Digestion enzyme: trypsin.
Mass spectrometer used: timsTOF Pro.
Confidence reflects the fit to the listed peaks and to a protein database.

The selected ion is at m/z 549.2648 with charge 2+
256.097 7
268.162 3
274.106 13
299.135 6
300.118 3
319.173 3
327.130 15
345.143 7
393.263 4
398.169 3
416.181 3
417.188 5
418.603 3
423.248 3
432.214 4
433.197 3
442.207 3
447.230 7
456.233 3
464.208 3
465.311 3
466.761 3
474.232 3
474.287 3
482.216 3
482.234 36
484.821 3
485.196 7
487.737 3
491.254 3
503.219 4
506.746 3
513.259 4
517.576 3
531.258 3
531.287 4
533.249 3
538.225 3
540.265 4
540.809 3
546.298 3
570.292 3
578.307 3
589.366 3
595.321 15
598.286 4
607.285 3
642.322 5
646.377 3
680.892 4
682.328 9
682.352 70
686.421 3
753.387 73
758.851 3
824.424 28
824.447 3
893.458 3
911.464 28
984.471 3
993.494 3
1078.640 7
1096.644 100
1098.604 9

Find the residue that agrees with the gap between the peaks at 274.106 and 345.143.
Difference 71.037, in line with alanine (A) (residue mass 71.037).

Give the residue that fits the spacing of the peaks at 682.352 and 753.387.
The distance between the peaks is 71.035, which fits the residue mass of alanine (A), 71.037.

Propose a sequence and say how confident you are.
DASAASLYGSR 99%

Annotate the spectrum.
- 256.097: b3-H2O
- 274.106: b3
- 319.173: y3
- 327.130: b4-H2O
- 345.143: b4
- 398.169: b5-H2O
- 416.181: b5
- 447.230: y9-H2O++
- 456.233: y9++
- 482.234: y4
- 485.196: b6-H2O
- 503.219: b6
- 540.265: p-H2O++
- 595.321: y5
- 598.286: b7-H2O
- 682.352: y6
- 753.387: y7
- 824.424: y8
- 893.458: y9-H2O
- 911.464: y9

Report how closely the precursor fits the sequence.
Computed m/z 549.2647, giving +0.1 ppm error.